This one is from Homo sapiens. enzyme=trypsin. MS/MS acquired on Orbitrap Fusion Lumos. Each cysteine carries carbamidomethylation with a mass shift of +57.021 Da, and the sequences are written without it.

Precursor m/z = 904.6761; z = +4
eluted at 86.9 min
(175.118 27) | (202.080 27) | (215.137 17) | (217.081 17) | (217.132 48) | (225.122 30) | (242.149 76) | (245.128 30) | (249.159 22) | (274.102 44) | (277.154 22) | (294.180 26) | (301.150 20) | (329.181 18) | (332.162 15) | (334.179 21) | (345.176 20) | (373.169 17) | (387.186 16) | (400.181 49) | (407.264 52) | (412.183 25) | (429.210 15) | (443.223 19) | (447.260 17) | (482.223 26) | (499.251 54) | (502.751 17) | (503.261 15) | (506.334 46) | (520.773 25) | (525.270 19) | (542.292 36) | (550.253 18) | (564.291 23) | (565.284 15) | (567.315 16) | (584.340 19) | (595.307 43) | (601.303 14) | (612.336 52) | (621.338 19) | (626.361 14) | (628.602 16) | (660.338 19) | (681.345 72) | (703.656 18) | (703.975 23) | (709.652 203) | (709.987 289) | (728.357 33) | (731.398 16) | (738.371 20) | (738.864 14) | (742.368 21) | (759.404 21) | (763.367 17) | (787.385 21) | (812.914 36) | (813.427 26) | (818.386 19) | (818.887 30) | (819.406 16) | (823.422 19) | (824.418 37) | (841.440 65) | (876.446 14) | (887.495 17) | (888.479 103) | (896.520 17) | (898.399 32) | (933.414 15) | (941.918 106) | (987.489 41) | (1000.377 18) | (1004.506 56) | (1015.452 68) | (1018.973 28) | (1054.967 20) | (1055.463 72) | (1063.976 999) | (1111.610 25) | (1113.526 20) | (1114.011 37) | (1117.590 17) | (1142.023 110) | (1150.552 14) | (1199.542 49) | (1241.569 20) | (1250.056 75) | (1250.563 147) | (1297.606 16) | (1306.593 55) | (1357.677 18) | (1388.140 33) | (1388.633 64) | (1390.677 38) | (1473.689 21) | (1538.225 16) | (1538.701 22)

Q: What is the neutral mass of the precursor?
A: Applying (m/z − 1.00728) × 4 yields 3614.675 Da.

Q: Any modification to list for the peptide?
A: No, none.

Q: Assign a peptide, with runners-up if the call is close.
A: IQSNVEGLYLTDGVPFSCCNPHSPRPCLQNR - very high

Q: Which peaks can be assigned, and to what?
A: y1 = 175.118 | y6 = 787.385 | y8++ = 520.773 | y9++ = 564.291 | y11++ = 681.345 | y12++ = 738.371 | y13++ = 818.386 | y14++ = 898.399 | y15++ = 941.918 | y16++ = 1015.452 | y17++ = 1063.976 | y17+++ = 709.652 | y18++ = 1113.526 | y19++ = 1142.023 | y20++ = 1199.542 | y21++ = 1250.056 | y22++ = 1306.593 | y23++ = 1388.140 | b2 = 242.149 | b3 = 329.181 | b4 = 443.223 | b5 = 542.292 | b7 = 728.357 | b8 = 841.440 | b9 = 1004.506 | b10 = 1117.590 | b13 = 1390.677 | y15-NH3++ = 933.414 | y17-H2O++ = 1054.967 | y17-NH3++ = 1055.463 | y22-H2O++ = 1297.606 | b2-NH3 = 225.122 | b5-NH3 = 525.270 | b8-H2O = 823.422 | b8-NH3 = 824.418 | b9-NH3 = 987.489 | internal SN = 202.080 | internal LT = 215.137 | internal TD = 217.081 | internal PF-CO = 217.132 | internal PF = 245.128 | internal LY-CO = 249.159 | internal TDG = 274.102 | internal LY = 277.154 | internal SNV = 301.150 | internal PFS = 332.162 | internal GLY = 334.179 | internal TDGV = 373.169 | internal LTDG = 387.186 | internal NVEG = 400.181 | internal QSNV = 429.210 | internal GLYL = 447.260 | y17+++ isotope = 709.987 | y13++ isotope = 818.887 | y21++ isotope = 1250.563 | y23++ isotope = 1388.633

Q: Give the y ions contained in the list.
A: y1, y6, y8, y9, y11, y12, y13, y14, y15, y16, y17, y18, y19, y20, y21, y22 and y23.

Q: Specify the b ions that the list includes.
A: b2, b3, b4, b5, b7, b8, b9, b10 and b13.

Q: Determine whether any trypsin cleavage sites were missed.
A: No site was missed.